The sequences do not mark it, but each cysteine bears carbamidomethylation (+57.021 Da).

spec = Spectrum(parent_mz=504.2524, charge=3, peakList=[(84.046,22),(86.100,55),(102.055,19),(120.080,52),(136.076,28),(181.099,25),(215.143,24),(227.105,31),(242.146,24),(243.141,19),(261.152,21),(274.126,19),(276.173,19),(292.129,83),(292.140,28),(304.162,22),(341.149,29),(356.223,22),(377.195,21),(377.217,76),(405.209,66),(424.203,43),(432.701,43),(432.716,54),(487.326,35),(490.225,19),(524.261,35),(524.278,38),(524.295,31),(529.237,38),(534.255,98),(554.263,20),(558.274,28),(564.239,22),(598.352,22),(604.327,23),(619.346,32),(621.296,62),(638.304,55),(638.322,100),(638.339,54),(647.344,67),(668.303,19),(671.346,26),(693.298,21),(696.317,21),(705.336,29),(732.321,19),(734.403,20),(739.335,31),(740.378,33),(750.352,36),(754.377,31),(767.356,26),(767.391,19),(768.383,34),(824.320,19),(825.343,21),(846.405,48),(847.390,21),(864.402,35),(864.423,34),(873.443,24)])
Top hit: YQLEIPENFTTR [near certain]
Mods: none; Monoisotopic mass: 1509.7464 Da; Error: -7.3 ppm; Protein match: DNA mismatch repair protein Msh6 (MSH6, P52701); Species: Homo sapiens; Order not shown by the fragments: Y1-Q2, T10-R12
Peak identities: 102.055 = imm(E), 120.080 = imm(F), 136.076 = imm(Y), 292.129 = b2, 377.217 = y3, 405.209 = b3, 424.203 = y7-NH3 2+, 432.716 = y7 2+, 524.278 = y4, 534.255 = b4, 619.346 = a5, 621.296 = y5-NH3, 638.322 = y5, 647.344 = b5, 750.352 = y6-NH3, 767.356 = y6, 846.405 = y7-H2O, 847.390 = y7-NH3, 864.423 = y7, 873.443 = b7

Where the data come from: The sample derives from Homo sapiens. Recorded for this sample: material: induced pluripotent stem cells; strain: 32R1-P32. Protease used: trypsin. Spectra were acquired on TripleTOF 5600.